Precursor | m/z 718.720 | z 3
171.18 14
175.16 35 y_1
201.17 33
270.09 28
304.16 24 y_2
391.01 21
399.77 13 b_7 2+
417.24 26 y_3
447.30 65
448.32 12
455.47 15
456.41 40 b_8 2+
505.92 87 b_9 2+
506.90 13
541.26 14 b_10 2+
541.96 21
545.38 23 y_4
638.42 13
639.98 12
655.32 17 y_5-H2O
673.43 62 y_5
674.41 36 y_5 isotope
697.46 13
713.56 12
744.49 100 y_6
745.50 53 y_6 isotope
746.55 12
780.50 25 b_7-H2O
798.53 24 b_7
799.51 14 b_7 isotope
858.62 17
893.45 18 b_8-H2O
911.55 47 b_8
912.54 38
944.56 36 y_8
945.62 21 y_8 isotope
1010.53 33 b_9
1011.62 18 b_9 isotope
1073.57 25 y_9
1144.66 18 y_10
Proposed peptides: {"(carb)-KPEIDATLVAESIAQQLER": "75%"}

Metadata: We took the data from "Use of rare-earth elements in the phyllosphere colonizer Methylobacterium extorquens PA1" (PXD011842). Origin (species): Methylorubrum extorquens PA1. Sample details: strain: PA1; material: bacterial cells. For digestion, trypsin was used. The measurements used Orbitrap Fusion as the mass spectrometer and HCD for fragmentation. MS2 resolution: low (0.5 m/z tolerance).